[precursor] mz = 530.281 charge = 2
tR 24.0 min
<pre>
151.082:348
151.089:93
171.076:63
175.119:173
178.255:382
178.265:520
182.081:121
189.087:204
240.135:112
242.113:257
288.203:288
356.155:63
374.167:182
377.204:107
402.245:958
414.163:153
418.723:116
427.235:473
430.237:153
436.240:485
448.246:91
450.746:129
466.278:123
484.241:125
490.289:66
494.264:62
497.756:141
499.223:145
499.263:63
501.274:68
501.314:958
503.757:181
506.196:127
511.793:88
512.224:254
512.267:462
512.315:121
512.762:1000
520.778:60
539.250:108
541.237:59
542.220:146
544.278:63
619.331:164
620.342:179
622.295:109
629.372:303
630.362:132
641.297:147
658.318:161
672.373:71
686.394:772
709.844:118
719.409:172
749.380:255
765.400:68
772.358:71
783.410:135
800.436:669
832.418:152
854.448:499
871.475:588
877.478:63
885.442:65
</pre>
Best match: STANGQVNLR, probability 99%
PTMs: none
Molecular formula: C42H74N16O16
Calculated monoisotopic mass: 1058.5469 Da
Share of listed intensity explained: 49%
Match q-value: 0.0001
Source protein: Zinc finger protein 148 (ZNF148, Q9UQR1)
Residues the ladder does not order: S1-T2
Fragment annotation: 175.119: y1 | 288.203: y2 | 402.245: y3 | 501.314: y4 | 629.372: y5 | 686.394: y6 | 800.436: y7 | 871.475: y8 | 436.240: y8(2+) | 189.087: b2 | 374.167: b4 | 658.318: b7 | 772.358: b8 | 885.442: b9 | 783.410: y7-NH3 | 854.448: y8-NH3 | 171.076: b2-H2O | 242.113: b3-H2O | 356.155: b4-H2O | 414.163: b5-NH3 | 541.237: b6-H2O | 542.220: b6-NH3
Likely interfering peptide: GTVEKAYKY (2+, m/z 529.78): 182.081: y1 | 544.278: y4 | 672.373: y5 | 749.380: b7 | 877.478: b8

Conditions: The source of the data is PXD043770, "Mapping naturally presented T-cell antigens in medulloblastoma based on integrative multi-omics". The analysed material came from Homo sapiens. Sample conditions: material: brain tumor tissue; clinical group: medulloblastoma; extract: HLA class I immunoprecipitation (W6/32). Was there a digestion step? No, the peptides were measured without protease treatment. MS/MS on Orbitrap Fusion Lumos, fragmentation by CID.